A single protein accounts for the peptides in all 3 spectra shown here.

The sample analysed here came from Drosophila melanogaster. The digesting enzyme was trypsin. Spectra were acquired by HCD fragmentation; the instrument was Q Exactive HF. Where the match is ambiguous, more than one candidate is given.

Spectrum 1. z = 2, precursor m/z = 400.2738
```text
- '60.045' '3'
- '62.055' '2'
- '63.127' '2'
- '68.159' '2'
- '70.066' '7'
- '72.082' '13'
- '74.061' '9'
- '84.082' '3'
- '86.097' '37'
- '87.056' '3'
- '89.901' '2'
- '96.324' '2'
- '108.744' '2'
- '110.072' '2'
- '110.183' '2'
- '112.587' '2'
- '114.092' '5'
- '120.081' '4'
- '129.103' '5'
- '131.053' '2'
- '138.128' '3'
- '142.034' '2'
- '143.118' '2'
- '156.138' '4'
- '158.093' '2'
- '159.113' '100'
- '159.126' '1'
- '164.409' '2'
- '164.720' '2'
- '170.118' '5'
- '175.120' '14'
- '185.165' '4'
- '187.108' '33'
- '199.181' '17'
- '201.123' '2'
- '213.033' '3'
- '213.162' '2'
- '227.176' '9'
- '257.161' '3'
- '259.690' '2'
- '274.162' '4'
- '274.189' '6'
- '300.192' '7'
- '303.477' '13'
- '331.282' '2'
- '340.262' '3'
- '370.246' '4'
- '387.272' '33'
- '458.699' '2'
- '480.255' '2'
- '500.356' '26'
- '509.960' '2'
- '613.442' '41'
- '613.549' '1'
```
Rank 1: SVLILVR (99%)
Labelled peaks: 60.045 [a1]; 72.082 [immonium V]; 86.097 [immonium L/I]; 158.093 [y1-17]; 159.113 [a2]; 175.120 [y1]; 185.165 [internal VL-28]; 187.108 [b2]; 199.181 [internal LI-28]; 213.162 [internal VL]; 227.176 [internal LI]; 257.161 [y2-17]; 274.189 [y2]; 300.192 [b3]; 340.262 [internal LIL]; 370.246 [y3-17]; 387.272 [y3]; 500.356 [y4]; 613.442 [y5]

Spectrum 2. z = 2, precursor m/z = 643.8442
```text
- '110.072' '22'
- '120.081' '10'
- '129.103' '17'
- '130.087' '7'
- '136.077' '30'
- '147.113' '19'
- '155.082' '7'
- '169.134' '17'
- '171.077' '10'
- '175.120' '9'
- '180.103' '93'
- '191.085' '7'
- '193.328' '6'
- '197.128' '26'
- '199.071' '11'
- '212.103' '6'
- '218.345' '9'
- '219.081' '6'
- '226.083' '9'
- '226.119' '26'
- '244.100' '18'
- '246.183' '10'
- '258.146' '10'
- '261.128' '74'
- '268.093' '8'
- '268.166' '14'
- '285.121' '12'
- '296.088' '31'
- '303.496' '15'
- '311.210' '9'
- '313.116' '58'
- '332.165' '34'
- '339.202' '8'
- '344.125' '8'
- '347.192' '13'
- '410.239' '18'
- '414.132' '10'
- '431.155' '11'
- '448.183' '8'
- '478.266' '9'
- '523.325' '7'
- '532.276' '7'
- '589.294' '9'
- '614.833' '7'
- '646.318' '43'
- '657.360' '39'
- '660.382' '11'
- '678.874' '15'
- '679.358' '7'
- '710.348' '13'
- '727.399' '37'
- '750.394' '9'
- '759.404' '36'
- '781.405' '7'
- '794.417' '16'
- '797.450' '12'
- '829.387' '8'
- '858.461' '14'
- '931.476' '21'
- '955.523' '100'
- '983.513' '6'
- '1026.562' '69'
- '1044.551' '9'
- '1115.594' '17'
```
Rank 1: LM(ox)APVLGGNGDVK (99%)
Labelled peaks: 129.103 [y1-18]; 130.087 [y1-17]; 147.113 [y1]; 197.128 [b2-64]; 246.183 [y2]; 261.128 [b2]; 268.166 [b3-64]; 332.165 [b3]; 478.266 [y10(2+)]; 532.276 [y5]; 589.294 [y6]; 646.318 [y7]; 759.404 [y8]; 955.523 [y10]; 1026.562 [y11]

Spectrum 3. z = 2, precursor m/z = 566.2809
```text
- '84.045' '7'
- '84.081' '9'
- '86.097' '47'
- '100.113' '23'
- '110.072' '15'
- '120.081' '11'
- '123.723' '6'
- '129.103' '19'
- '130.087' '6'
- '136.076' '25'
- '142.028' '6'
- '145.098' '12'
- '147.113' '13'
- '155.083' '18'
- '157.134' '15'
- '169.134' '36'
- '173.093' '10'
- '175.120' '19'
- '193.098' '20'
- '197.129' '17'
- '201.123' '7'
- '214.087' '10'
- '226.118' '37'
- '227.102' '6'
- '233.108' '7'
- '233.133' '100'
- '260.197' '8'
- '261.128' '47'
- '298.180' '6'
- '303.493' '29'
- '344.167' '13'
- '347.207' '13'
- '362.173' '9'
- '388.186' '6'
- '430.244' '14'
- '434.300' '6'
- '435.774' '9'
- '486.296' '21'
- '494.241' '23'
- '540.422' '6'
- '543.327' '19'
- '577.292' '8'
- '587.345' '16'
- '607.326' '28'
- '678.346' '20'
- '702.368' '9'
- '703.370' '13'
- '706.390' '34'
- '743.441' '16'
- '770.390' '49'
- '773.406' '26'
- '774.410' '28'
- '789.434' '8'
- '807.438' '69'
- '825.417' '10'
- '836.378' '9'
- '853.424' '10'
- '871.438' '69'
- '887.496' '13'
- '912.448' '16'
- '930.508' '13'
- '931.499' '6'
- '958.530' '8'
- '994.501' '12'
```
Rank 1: M(ox)LTYLM(ox)TAR (99%)
Labelled peaks: 86.097 [immonium L/I]; 136.076 [immonium Y]; 175.120 [y1]; 197.129 [b2-64]; 233.133 [a2]; 261.128 [b2]; 298.180 [b3-64]; 344.167 [b3-18]; 347.207 [y3]; 362.173 [b3]; 430.244 [y4-64]; 494.241 [y4]; 543.327 [y5-64]; 607.326 [y5]; 706.390 [y6-64]; 770.390 [y6]; 807.438 [y7-64]; 853.424 [y7-18]; 871.438 [y7]
Looks chimeric with: ATAIADTPELK/2 at m/z 565.31, with 147.113 [y1]; 173.093 [b2]; 260.197 [y2]; 486.296 [y4]; 587.345 [y5]; 702.368 [y6]; 773.406 [y7]

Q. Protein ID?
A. Cullin-associated NEDD8-dissociated protein 1 (Cand1, Q9VKY2).

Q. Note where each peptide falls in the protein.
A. SVLILVR (736-742), LMAPVLGGNGDVK (778-790), MLTYLMTAR (1137-1145).

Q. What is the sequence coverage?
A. 29 out of 1248 residues (2%).